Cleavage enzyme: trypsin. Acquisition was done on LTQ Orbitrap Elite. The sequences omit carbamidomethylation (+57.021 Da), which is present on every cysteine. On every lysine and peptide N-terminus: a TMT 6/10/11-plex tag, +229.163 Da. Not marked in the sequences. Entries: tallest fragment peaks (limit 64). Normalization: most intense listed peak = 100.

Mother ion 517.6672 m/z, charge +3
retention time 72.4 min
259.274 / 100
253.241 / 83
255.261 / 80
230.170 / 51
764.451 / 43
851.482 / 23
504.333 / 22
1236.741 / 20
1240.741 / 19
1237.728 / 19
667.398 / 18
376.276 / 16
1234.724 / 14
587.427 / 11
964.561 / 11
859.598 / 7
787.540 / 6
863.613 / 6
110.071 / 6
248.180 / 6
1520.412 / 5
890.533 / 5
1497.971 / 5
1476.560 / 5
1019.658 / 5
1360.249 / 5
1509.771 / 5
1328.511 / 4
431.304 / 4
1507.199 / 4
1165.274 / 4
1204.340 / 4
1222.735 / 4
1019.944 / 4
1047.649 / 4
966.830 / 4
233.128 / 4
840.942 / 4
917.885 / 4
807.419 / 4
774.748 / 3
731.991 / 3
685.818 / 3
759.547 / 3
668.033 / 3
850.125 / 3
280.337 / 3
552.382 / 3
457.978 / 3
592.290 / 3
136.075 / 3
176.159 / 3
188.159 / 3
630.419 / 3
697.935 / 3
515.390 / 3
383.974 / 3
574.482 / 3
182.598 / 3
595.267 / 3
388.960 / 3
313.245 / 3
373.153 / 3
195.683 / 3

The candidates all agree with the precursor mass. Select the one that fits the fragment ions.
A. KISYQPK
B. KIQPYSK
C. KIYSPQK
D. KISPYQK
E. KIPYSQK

D fits best. b and y ions with a match: 6 for A, 4 for B, 6 for C, 9 for D and 6 for E.

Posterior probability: 0.99
Annotated peaks:
mz,ion
136.075,Y immonium
230.170,cleaved tag
376.276,y1
504.333,y2
587.427,b1
667.398,y3
759.547,a3
764.451,y4
787.540,b3
851.482,y5
964.561,y6
1019.658,a5
1047.649,b5